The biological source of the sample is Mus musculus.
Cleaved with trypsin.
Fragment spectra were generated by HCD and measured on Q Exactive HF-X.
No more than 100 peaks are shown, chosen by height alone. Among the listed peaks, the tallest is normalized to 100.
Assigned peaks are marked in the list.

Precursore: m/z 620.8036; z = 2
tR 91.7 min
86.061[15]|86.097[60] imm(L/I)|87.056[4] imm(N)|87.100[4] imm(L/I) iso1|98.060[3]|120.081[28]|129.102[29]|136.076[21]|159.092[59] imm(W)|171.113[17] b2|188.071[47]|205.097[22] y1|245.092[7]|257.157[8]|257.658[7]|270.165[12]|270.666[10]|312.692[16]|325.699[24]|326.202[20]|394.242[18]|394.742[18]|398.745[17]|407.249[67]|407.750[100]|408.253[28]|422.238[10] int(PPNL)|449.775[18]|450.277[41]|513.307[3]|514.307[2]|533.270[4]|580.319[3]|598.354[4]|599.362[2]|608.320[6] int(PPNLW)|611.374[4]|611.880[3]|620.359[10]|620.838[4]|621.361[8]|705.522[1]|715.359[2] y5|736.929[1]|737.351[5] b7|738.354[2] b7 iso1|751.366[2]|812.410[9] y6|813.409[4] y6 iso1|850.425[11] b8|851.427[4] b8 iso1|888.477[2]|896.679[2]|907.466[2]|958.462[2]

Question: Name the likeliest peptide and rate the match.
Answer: VAEEPPNLWW
Match confidence: almost certain, 99%
Next best: n/a

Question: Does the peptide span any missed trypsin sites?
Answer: No missed sites.

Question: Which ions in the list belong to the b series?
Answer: b2, b7 and b8.

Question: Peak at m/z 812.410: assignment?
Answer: The identity of the m/z 812.410 peak is y6: the last 6 residues (PPNLWW), charge 1+.